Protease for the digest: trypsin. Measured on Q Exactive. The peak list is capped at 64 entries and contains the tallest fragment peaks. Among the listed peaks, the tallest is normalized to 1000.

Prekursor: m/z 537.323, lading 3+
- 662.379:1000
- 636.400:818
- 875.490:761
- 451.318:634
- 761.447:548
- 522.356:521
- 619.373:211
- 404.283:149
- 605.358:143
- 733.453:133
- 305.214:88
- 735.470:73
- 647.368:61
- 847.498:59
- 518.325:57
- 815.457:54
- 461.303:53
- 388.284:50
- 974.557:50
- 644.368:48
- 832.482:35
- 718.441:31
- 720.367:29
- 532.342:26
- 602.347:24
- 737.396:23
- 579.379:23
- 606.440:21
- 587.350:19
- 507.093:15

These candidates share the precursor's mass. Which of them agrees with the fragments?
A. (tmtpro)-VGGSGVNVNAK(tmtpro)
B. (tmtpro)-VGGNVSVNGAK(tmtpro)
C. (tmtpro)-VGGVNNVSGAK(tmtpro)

Choice A ((tmtpro)-VGGSGVNVNAK(tmtpro)).

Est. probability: 99%
Marked peaks: [(662.379, "b5+"), (636.400, "y3+"), (875.490, "b7+"), (451.318, "y1+"), (761.447, "b6+"), (522.356, "y2+"), (619.373, "y3-NH3+"), (404.283, "b1+"), (605.358, "b4+"), (733.453, "a6+"), (305.214, "whole tag"), (735.470, "y4+"), (847.498, "a7+"), (518.325, "b3+"), (461.303, "b2+"), (974.557, "b8+"), (644.368, "b5-H2O+"), (832.482, "y5-NH3+"), (718.441, "y4-NH3+"), (587.350, "b4-H2O+")]